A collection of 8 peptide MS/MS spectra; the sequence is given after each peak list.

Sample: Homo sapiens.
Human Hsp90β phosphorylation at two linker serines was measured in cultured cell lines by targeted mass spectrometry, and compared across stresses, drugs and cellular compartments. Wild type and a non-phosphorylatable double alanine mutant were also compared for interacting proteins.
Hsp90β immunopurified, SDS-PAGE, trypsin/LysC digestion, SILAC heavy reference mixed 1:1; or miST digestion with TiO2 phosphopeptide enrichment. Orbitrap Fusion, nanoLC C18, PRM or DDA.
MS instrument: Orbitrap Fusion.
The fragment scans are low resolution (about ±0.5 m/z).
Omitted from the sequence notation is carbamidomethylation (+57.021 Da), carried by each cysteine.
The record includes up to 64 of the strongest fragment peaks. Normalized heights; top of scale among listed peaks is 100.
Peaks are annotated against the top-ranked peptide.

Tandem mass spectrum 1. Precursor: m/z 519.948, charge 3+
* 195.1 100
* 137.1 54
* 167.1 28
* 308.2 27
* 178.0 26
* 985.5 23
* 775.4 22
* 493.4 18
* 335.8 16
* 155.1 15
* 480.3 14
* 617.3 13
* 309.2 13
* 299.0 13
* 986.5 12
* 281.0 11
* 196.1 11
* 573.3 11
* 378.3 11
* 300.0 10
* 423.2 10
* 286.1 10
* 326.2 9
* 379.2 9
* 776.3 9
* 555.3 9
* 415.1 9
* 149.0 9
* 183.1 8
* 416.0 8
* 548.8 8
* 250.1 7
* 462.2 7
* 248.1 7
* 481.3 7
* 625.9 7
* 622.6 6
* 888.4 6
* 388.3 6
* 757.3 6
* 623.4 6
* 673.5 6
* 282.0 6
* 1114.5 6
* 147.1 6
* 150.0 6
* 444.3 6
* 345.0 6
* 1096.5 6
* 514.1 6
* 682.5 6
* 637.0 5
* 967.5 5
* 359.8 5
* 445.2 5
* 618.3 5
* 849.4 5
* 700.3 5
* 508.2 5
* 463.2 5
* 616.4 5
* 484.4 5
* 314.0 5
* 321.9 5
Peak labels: y1-H2O 137.1, y1 155.1, a2 167.1, b2 195.1, b8+++ 281.0, y2 286.1, b3 308.2, b6++ 335.8, y6++ 359.8, y7++ 388.3, y3 423.2, b4 444.3, y4 480.3, y9++ 493.4, y10-H2O++ 548.8, b5-H2O 555.3, b5 573.3, y5 617.3, y5 iso1 618.3, y11++ 625.9, b12++ 637.0, y12++ 682.5, y6-H2O 700.3, y7-H2O 757.3, y7 775.4, y7 iso1 776.3, y8 888.4, y9-H2O 967.5, y9 985.5, y9 iso1 986.5, y10-H2O 1096.5, y10 1114.5
ID: GHIK[+8.0142]EPLGTHGHMK[+8.0142], 0.99
Modified residues: a heavy SILAC label on K4 and a heavy SILAC label on K14 | Precursor neutral mass: 1556.822 Da

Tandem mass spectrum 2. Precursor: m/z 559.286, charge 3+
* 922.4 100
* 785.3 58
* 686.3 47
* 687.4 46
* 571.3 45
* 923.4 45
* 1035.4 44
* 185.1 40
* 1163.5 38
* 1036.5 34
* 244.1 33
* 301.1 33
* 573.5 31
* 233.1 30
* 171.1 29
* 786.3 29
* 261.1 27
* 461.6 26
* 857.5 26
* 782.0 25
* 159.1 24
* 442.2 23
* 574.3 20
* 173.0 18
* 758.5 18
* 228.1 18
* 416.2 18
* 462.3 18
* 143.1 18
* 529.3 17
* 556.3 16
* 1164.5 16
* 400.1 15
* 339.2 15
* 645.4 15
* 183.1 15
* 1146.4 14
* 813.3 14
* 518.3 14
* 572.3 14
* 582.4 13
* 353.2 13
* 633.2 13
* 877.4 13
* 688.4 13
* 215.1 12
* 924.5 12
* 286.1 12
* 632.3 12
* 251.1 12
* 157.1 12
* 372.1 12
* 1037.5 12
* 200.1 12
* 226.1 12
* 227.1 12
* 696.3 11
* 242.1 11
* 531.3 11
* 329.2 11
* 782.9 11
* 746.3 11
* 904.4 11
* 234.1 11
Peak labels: a2 143.1, imm W 159.1, b2 171.1, y1 185.1, b3 286.1, y2-H2O 353.2, y3 442.2, y7++ 461.6, y8++ 518.3, y4 571.3, y4 iso1 572.3, y9++ 582.4, y10++ 632.3, y5 686.3, y11++ 696.3, b13++ 746.3, y13++ 782.0, y6 785.3, y6 iso1 786.3, y7-H2O 904.4, y7 922.4, y7 iso1 923.4, y8 1035.4, y8 iso1 1036.5, y9 1163.5, y9 iso1 1164.5
ID: LGDQVQLHVDEAWR[+10.0083], 0.99
Modified residues: a heavy SILAC label on R14 | Precursor neutral mass: 1674.836 Da

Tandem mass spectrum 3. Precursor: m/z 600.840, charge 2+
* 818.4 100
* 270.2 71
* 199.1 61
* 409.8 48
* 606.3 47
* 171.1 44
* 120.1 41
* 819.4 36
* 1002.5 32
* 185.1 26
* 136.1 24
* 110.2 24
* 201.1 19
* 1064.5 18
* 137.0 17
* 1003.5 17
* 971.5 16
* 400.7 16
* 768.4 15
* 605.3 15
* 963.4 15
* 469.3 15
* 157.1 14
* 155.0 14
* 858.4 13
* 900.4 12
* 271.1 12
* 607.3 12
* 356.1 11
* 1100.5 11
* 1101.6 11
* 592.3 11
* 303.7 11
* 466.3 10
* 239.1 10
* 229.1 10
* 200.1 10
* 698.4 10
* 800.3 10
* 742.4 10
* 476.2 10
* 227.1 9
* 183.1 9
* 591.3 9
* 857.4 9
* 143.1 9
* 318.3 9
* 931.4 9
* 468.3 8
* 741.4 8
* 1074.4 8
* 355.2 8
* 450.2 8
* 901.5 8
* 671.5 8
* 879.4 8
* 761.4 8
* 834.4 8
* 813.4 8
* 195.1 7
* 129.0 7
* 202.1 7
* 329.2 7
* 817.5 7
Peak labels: a2 171.1, y1 185.1, b2 199.1, b3 270.2, y5++ 303.7, a4 355.2, y3 356.1, y7++ 409.8, y8++ 466.3, y4 469.3, y5 606.3, y5 iso1 607.3, a8 817.5, y7 818.4, y7 iso1 819.4, y8 931.4, y9 1002.5, y9 iso1 1003.5, y10 1101.6
ID: VVALPDHLGNR[+10.0083], 0.99
Modified residues: a heavy SILAC label on R11 | Precursor neutral mass: 1199.665 Da

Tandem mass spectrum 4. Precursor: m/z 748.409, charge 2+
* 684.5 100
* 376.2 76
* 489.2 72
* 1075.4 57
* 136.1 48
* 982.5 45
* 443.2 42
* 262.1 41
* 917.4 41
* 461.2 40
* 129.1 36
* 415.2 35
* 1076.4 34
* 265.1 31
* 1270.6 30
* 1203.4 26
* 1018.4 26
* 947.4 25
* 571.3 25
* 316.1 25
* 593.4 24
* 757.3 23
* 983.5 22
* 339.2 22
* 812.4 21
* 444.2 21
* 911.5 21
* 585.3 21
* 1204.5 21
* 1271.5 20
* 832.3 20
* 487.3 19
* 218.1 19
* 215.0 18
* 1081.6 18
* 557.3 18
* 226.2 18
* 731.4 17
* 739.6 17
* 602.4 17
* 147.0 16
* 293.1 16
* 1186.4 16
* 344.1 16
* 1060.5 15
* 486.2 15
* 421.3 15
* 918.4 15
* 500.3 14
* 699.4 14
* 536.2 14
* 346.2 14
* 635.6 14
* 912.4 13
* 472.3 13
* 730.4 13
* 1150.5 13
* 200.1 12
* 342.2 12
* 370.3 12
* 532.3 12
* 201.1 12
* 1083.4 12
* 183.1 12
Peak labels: b2 215.0, y2 226.2, a3 316.1, b3 344.1, y3-NH3 346.2, b4 415.2, a5 486.2, y4 500.3, a6 557.3, y5 571.3, b6 585.3, b7 684.5, y6 699.4, p-H2O++ 739.6, y7 812.4, y8 911.5, y8 iso1 912.4, y9 982.5, y9 iso1 983.5, y10 1081.6, b12 1270.6, b12 iso1 1271.5
ID: VDEAVAVLQAHHAK[+8.0142], 0.99
Modified residues: a heavy SILAC label on K14 | Precursor neutral mass: 1494.803 Da

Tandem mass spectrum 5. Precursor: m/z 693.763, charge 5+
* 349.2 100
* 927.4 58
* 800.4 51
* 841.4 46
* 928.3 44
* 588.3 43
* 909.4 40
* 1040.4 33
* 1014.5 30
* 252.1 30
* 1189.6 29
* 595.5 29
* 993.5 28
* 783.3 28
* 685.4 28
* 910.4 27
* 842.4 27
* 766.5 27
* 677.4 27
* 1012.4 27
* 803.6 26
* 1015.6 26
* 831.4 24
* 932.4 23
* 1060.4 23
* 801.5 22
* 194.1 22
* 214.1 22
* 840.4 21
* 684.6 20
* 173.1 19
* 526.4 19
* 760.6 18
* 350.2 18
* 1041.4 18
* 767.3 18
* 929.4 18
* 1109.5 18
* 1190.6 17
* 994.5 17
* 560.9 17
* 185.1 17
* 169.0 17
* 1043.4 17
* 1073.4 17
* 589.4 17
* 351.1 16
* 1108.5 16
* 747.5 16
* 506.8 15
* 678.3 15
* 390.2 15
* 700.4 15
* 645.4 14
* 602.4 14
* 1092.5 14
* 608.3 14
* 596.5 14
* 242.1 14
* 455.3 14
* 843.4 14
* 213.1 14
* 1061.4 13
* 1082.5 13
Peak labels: y2 252.1, y3 349.2, y3 iso1 350.2, y6 588.3, y6 iso1 589.4, y12++ 595.5, y7-H2O 685.4, b7 783.3, y8 800.4, y8 iso1 801.5, b8 840.4, b9-H2O 909.4, b9 927.4, y10 993.5, y10 iso1 994.5, a10 1012.4, b10 1040.4, b10 iso1 1041.4, y11 1092.5, y12 1189.6, y12 iso1 1190.6
ID: GSIDR[+10.0083]EDGSLQGPIGNQHIYQPVGK[+8.0142]PDPAAPPK[+8.0142], 0.99
Modified residues: a heavy SILAC label on R5, a heavy SILAC label on K25 and a heavy SILAC label on K33 | Precursor neutral mass: 3463.779 Da

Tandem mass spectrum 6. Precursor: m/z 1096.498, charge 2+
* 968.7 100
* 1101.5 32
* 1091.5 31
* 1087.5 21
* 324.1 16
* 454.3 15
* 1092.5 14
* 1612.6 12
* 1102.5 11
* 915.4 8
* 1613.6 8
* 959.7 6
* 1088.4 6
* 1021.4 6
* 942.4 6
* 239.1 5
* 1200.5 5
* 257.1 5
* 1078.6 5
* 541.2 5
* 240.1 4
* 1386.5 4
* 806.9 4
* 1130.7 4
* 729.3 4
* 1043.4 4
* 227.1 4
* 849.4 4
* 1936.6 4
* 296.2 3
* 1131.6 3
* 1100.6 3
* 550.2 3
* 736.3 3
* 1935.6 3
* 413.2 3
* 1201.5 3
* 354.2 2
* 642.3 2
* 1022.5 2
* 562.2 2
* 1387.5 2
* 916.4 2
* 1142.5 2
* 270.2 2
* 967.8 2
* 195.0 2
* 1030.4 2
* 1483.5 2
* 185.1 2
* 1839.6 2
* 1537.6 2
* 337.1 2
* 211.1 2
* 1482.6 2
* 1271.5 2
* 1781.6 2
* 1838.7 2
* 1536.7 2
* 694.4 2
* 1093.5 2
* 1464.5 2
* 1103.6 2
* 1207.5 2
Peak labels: b2-H2O 239.1, b2 257.1, y2 270.2, b3-NH3 337.1, b3 354.2, y4 454.3, y5 541.2, b5-H2O 562.2, y6 642.3, y7 729.3, y15++ 806.9, y9 915.4, y9 iso1 916.4, y18++ 968.7, y10 1030.4, y12 1200.5, y12 iso1 1201.5, y13 1386.5, y13 iso1 1387.5, y15 1612.6, y15 iso1 1613.6
ID: QQPPEPEWIGDGESTSPSDK[+8.0142], 0.99
Modified residues: a heavy SILAC label on K20 | Precursor neutral mass: 2190.981 Da

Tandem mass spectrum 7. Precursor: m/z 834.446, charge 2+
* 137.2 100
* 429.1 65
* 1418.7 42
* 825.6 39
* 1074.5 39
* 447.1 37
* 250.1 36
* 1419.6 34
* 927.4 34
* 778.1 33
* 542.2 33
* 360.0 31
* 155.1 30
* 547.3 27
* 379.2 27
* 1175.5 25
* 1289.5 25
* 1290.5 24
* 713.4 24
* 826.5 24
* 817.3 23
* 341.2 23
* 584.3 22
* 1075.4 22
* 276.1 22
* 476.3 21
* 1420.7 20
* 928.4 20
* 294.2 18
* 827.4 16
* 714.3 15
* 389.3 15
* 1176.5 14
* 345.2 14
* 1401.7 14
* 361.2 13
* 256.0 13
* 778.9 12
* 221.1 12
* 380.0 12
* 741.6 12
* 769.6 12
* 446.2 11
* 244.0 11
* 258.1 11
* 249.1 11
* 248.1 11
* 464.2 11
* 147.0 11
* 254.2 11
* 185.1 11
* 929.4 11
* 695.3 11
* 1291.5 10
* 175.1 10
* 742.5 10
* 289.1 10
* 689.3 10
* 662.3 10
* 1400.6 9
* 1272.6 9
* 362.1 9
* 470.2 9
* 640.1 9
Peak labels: y1 155.1, b2 250.1, y2 254.2, y3 341.2, b3 379.2, y8++ 464.2, y4 470.2, b4-NH3 476.3, y5 584.3, y6-H2O 695.3, y6 or a6 713.4, y13++ 778.1, p-H2O++ 825.6, y8 927.4, y8 iso1 928.4, y9 1074.5, y9 iso1 1075.4, y10 1175.5, y10 iso1 1176.5, y11 1289.5, y11 iso1 1290.5, y12-H2O 1400.6, y12-NH3 1401.7, y12 1418.7, y12 iso1 1419.6
ID: LK[+8.0142]ENTFTIENESVK[+8.0142], 0.99
Modified residues: a heavy SILAC label on K2 and a heavy SILAC label on K14 | Precursor neutral mass: 1666.877 Da

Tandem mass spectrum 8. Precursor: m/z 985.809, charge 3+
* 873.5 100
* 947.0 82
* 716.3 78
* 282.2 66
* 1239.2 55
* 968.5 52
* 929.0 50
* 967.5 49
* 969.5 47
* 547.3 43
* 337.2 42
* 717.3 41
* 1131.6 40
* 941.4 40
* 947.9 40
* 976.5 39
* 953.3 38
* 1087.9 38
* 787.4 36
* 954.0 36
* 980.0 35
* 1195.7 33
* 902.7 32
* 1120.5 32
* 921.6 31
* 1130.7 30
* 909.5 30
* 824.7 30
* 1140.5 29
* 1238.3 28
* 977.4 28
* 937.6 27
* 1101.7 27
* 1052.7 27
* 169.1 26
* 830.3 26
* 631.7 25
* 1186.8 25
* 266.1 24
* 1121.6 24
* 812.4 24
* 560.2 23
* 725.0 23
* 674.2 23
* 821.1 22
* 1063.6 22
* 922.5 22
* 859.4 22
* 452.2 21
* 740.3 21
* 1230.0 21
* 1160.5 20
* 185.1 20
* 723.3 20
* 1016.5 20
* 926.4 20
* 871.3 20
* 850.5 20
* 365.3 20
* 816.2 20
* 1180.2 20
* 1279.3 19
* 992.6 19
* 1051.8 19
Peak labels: b2-NH3 169.1, y1 185.1, b3-NH3 266.1, y2 282.2, b5-NH3 452.2, y5-H3PO4 547.3, y13-H3PO4++ 725.0, y21+++ 787.4, y14++ 824.7, y16-H3PO4++ or y15++ 873.5, b18-H2O++ 921.6, p-H3PO4+++ 953.3, y8 968.5, p-H2O+++ 980.0, y21++ 1180.2
ID: QGPVSQSATQQPVTADK[+8.0142]QQGHEPVS[+79.9663]PR[+10.0083], 0.99
Modified residues: a heavy SILAC label on K17, phosphorylation on S25 and a heavy SILAC label on R27 | Precursor neutral mass: 2954.405 Da